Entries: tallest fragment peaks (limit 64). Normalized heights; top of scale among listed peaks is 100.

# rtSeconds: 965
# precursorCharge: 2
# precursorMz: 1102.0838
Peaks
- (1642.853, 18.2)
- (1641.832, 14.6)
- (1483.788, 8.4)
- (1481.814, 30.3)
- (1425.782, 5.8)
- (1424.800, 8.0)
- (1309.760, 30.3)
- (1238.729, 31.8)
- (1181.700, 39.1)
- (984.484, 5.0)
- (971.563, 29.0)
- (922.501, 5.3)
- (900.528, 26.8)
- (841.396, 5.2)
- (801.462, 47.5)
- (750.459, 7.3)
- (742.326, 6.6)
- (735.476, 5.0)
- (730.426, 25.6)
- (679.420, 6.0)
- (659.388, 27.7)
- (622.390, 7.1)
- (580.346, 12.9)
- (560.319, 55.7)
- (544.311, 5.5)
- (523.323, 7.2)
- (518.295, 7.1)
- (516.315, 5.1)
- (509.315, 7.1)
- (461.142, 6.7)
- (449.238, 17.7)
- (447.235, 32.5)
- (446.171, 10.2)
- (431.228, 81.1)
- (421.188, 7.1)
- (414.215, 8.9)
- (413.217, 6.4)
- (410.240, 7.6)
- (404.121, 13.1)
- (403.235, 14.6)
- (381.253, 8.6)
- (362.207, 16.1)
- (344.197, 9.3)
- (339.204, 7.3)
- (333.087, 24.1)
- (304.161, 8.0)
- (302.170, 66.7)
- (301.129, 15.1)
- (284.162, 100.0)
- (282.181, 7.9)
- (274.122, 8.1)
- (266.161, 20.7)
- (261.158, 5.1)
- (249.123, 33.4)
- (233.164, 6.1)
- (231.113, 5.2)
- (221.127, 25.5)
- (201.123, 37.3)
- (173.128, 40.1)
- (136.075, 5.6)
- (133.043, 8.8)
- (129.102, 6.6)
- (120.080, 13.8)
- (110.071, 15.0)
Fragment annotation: H immonium at 110.071, F immonium at 120.080, y1-H2O+ at 129.102, C(cam) immonium at 133.043, Y immonium at 136.075, a2+ at 173.128, b2+ at 201.123, int(TF-CO) at 221.127, int(TF-H2O) at 231.113, int(FL-CO) at 233.164, int(TF) at 249.123, int(FL) at 261.158, y2-H2O+ at 266.161, int(LC[+57.0215]) at 274.122, int(PLA) at 282.181, b3-H2O+ at 284.162, int(YH) at 301.129, b3+ at 302.170, int(C[+57.0215]GD) at 333.087, int(AGPL) at 339.204, int(ITF-H2O) at 344.197, int(ITF) at 362.207, int(C[+57.0215]GDA) at 404.121, int(LYH) at 414.215, int(FLC[+57.0215]) at 421.188, b4-H2O+ at 431.228, int(LC[+57.0215]GD) at 446.171, y3+ at 447.235, b4+ at 449.238, int(PLAVAA) at 523.323, b5-H2O+ at 544.311, y4+ at 560.319, y5+ at 659.388, y6+ at 730.426, y7+ at 801.462, y8+ at 900.528, y9+ at 971.563, y11+ at 1181.700, y12+ at 1238.729, y13+ at 1309.760, y14+ at 1424.800, y15+ at 1481.814, y16+ at 1641.832
Sequences that fit:
1) SITFLC[+57.0215]GDAGPLAVAAVLYHK - confident
Modifications: carbamidomethylation on C6; Error: +1.1 ppm; Intensity explained: 86%; Backbone bonds with an ion: 16 of 20; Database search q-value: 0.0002; Precursor neutral mass: 2202.153 Da

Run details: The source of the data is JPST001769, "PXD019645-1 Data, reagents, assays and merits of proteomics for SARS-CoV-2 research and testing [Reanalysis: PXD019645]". Protease used: trypsin. Instrument | Orbitrap Fusion Lumos.